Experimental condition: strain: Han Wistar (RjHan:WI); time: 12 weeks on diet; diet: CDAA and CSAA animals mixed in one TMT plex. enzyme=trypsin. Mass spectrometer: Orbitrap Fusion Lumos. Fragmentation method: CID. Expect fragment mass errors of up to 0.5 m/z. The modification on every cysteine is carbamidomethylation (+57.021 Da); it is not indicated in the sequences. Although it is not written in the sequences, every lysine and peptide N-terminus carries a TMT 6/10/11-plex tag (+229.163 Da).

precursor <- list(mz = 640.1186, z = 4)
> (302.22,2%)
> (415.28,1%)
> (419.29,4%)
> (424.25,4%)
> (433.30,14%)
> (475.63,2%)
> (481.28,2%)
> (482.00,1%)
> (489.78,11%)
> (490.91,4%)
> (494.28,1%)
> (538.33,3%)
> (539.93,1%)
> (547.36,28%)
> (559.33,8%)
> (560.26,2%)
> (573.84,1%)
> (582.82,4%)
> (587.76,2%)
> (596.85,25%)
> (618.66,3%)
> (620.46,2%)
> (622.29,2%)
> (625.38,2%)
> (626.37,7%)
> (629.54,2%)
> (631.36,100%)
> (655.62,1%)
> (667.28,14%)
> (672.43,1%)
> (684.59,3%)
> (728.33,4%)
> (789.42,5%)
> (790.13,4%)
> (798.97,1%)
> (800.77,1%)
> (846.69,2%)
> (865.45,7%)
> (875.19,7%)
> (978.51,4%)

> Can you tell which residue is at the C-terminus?
Lysine, symbol K.

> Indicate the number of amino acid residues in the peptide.
Residue count: 16.

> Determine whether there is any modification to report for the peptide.
No, nothing to report.

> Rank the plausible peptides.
{"LTDIHGNPLQYDKEVK": "99%"}

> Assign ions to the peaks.
684.59 y7^2+, 789.42 y9^2+, 875.19 y11^2+, 667.28 y13^3+, 559.33 b3, 560.26 b3 13C